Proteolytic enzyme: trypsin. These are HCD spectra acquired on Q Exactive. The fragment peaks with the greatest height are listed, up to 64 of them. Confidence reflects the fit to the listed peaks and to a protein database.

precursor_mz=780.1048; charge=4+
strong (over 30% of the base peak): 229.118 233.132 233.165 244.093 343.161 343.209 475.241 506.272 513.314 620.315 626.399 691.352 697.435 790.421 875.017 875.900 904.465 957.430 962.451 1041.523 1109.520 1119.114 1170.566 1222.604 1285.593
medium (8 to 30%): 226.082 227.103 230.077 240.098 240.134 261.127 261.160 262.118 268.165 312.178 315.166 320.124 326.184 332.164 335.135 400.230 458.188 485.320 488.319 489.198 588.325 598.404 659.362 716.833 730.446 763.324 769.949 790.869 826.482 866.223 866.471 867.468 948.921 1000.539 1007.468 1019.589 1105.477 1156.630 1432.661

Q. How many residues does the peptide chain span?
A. 27 residues long.

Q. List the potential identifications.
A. DLNDFGTVNEVYGNFFDEHNVANYPAR [99%]

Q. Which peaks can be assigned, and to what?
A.
b2 229.118
a3 315.166
int. DFG 320.124
y3-NH3 326.184
int. YGN 335.135
b3 343.161
y3 343.209
b4 458.188
y4 506.272
y5 620.315
y6 691.352
y12++ 716.833
b7 763.324
y7 790.421
y15++ 875.900
y8 904.465
y16-NH3++ 948.921
y16++ 957.430
y9 1041.523
b10 1105.477
y10 1170.566
y11 1285.593
y12 1432.661

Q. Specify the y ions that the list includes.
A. y3, y4, y5, y6, y7, y8, y9, y10, y11, y12, y15 and y16.

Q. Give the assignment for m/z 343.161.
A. m/z 343.161: b3, the first 3 residues (DLN), charge 1+.

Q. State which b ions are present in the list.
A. b2, b3, b4, b7 and b10.

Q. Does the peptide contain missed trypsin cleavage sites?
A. The peptide contains none.